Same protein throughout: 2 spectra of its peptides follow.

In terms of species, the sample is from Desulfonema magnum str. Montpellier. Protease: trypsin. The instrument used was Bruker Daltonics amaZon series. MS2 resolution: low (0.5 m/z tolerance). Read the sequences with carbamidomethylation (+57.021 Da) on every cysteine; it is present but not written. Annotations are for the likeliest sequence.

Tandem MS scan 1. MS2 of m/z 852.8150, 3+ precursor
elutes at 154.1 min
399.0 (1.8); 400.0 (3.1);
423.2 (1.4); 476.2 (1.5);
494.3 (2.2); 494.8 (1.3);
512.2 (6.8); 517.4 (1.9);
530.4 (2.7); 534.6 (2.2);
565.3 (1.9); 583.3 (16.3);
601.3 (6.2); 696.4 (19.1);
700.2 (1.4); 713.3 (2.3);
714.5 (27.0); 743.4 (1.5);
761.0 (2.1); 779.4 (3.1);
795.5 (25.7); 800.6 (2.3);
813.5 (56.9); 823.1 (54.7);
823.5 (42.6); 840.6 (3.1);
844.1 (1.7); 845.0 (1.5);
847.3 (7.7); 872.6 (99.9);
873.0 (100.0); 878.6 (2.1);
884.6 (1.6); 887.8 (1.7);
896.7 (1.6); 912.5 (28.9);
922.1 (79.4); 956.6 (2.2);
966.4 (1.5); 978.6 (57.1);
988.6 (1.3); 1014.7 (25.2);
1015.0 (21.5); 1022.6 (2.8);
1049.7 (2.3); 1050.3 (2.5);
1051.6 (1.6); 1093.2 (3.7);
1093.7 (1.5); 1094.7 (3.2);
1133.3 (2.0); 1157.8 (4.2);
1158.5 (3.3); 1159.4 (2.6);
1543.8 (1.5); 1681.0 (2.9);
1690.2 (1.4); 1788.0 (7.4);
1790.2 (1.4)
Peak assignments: y4-H2O (494.3); b5 (530.4); y5 (583.3); b6 (601.3); b7-H2O (696.4); b7 (714.5); y7 (779.4); b8-H2O (795.5); b8 (813.5); y16++ (823.1); y17++ (872.6); y8 (878.6); b9 (912.5); y18++ (922.1); y19++ (978.6); y21++ (1049.7); y22++ (1093.2); y23++ (1157.8)
Leading candidate: EIESAALVVPEVAEAAVVPVAHDIK (confident, 99%)

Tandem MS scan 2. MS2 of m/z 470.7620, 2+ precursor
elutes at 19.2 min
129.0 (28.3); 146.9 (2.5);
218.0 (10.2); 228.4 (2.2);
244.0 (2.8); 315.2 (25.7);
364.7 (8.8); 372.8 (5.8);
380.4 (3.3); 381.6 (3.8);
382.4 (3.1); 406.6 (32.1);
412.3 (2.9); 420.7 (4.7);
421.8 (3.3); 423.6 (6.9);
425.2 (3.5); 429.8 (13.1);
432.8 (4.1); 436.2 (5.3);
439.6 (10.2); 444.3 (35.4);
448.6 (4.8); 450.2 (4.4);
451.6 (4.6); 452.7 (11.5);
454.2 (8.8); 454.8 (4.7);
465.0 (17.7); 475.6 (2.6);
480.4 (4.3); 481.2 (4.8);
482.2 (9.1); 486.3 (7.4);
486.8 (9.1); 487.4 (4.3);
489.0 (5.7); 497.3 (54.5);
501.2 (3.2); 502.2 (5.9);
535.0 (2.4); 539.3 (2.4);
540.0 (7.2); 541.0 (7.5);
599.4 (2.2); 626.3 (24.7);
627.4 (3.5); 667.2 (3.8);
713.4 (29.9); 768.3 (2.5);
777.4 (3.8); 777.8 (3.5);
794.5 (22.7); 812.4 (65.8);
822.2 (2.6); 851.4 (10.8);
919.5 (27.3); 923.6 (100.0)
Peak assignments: y2 (218.0); y3 (315.2); y8++ (406.6); y4 (444.3); b5 (497.3); b6 (626.3); b6 isotope (627.4); y7 (713.4); b8-NH3 (777.4); b8 (794.5); y8 (812.4)
Leading candidate: KVGPDEPAK (confident, 99%)

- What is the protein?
  Acetate--CoA ligase (acsA1, A0A975BJM0).

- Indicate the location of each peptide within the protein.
  KVGPDEPAK (387-395), EIESAALVVPEVAEAAVVPVAHDIK (563-587).

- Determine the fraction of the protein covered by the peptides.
  Together they cover 34 out of 677 residues (5%).